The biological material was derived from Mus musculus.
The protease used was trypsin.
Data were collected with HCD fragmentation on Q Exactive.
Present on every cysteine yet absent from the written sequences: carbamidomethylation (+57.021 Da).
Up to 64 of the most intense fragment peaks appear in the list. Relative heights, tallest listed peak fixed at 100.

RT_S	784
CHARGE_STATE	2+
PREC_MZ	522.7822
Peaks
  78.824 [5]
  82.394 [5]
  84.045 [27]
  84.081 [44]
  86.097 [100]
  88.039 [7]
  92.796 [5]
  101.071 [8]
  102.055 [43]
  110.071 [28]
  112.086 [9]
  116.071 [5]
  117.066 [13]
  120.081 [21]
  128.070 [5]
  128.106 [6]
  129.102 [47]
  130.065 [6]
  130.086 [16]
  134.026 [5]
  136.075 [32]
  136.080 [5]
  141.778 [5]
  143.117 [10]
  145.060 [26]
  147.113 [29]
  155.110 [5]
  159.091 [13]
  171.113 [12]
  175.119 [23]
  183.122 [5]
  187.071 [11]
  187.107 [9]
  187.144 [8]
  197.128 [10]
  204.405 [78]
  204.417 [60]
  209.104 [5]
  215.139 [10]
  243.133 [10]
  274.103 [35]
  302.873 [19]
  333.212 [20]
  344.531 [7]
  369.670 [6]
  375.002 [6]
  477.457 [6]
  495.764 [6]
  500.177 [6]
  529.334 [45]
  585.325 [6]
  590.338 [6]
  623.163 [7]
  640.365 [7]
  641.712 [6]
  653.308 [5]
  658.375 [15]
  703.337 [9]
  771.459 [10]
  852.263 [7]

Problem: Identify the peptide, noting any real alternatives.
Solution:
- SGEIEPVSVK (99%)

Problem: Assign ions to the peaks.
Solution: 147.113 y1 | 333.212 y3 | 529.334 y5 | 658.375 y6 | 771.459 y7 | 145.060 b2 | 274.103 b3 | 129.102 y1-18 | 130.086 y1-17 | 640.365 y6-18 | 117.066 a2 | 84.045 imm(E-18) | 84.081 imm(K-17) | 86.097 imm(L/I) | 102.055 imm(E)

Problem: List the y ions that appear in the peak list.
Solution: y1, y3, y5, y6 and y7.

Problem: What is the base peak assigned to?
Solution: The signal at m/z 86.097 is annotated imm(L/I): the immonium ion of leucine or isoleucine.

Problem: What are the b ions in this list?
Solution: b2 and b3.